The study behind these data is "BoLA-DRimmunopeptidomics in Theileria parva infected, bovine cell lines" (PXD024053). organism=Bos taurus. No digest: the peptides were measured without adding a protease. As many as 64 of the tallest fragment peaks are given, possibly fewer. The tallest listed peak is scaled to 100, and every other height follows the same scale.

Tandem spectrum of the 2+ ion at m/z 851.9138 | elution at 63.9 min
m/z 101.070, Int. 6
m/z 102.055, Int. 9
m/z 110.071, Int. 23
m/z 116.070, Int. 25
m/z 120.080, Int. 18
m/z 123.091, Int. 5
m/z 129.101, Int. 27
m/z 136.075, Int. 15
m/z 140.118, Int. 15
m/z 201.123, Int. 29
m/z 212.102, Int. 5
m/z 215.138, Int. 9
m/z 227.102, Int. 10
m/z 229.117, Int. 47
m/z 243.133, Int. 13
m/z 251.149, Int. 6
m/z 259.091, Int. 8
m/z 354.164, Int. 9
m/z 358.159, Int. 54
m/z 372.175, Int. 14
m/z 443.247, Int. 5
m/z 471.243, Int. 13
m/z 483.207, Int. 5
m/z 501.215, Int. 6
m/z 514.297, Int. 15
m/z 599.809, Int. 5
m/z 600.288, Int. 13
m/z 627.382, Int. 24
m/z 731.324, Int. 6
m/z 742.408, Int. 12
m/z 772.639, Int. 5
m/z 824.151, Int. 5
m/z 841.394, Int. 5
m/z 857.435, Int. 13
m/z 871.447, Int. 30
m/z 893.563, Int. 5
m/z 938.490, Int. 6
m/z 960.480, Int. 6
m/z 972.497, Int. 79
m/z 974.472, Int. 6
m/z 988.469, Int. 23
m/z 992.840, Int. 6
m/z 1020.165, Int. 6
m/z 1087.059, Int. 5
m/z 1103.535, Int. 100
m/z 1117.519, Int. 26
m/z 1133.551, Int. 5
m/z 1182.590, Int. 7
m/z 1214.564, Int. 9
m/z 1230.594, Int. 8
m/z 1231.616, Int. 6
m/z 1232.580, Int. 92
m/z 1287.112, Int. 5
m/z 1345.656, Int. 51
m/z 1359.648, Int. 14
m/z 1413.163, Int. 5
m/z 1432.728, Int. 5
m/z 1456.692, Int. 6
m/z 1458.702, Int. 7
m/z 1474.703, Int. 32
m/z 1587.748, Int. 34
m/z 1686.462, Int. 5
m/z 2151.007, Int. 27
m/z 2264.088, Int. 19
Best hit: VEELEMTEDIRLEP
Match confidence: 0.99
Other contenders: none close
Elemental formula: C72H119N17O28S
Calculated monoisotopic mass: 1701.8131 Da
Mass error: -0.0 ppm
Bond coverage: 11 of 13
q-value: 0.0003
Protein match: Golgi apparatus protein 1 (GLG1, A0AAA9SE43)
Measured neutral mass: 1701.813 Da
Ion assignments: 102.055 [immonium E]; 116.070 [y1]; 201.123 [a2]; 215.138 [internal EL-CO]; 227.102 [y2-H2O]; 229.117 [b2]; 243.133 [internal EL]; 259.091 [internal EE]; 354.164 [internal EEL-H2O]; 358.159 [b3]; 372.175 [internal EEL]; 443.247 [a4]; 471.243 [b4]; 501.215 [internal EELE]; 514.297 [y4]; 600.288 [b5]; 627.382 [y5]; 731.324 [b6]; 742.408 [y6]; 871.447 [y7]; 972.497 [y8]; 1103.535 [y9]; 1214.564 [y10-H2O]; 1232.580 [y10]; 1456.692 [y12-H2O]; 1458.702 [b12]; 1474.703 [y12]; 1587.748 [b13]